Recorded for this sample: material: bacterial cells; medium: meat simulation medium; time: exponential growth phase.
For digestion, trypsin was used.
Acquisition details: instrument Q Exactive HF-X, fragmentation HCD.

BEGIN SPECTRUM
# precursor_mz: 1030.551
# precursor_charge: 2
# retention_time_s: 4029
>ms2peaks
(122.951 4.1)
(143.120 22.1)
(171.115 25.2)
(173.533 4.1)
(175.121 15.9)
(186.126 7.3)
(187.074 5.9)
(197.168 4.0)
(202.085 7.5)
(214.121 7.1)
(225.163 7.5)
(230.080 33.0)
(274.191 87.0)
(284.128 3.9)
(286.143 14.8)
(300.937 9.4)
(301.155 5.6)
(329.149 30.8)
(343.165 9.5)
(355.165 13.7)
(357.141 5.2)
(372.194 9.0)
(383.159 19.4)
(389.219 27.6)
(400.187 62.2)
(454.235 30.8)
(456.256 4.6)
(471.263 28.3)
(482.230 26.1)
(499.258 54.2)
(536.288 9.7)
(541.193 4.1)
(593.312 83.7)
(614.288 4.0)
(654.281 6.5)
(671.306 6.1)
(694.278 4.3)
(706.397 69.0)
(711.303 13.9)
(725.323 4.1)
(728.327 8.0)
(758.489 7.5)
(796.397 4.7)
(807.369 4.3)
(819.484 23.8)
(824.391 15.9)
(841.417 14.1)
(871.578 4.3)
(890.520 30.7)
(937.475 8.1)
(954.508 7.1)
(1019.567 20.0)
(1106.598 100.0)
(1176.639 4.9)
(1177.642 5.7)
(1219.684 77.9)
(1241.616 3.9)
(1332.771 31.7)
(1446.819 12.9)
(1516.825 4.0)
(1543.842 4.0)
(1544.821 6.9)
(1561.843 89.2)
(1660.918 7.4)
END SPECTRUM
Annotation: {"175.121": "y1", "274.191": "y2", "389.219": "y3", "536.288": "y4", "593.312": "y5", "706.397": "y6", "819.484": "y7", "890.520": "y8", "1019.567": "y9", "1106.598": "y10", "1219.684": "y11", "1332.771": "y12", "1446.819": "y13", "1561.843": "y14", "1660.918": "y15", "171.115": "b2", "286.143": "b3", "400.187": "b4", "499.258": "b5", "614.288": "b6", "728.327": "b7", "841.417": "b8", "954.508": "b9", "1241.616": "b12", "372.194": "y3-NH3", "1543.842": "y14-H2O", "1544.821": "y14-NH3", "383.159": "b4-NH3", "482.230": "b5-NH3", "711.303": "b7-NH3", "824.391": "b8-NH3", "937.475": "b9-NH3", "143.120": "a2", "471.263": "a5", "186.126": "NV-CO internal", "202.085": "DN-CO internal", "214.121": "NV internal", "230.080": "DN internal", "329.149": "VDN internal", "343.165": "N(+0.98)NI internal"}
Sequence: AVDNVN(+0.98)NIISEAILGFDVR (almost certain)
PTMs: deamidation on N6 | Cleavages seen: 17 of 18 | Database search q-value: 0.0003 | Protein match: Enolase (eno, A0AAW9JYH5) | Location: 67-85 | Organism: Carnobacterium maltaromaticum | Residues the ladder does not order: A1-V2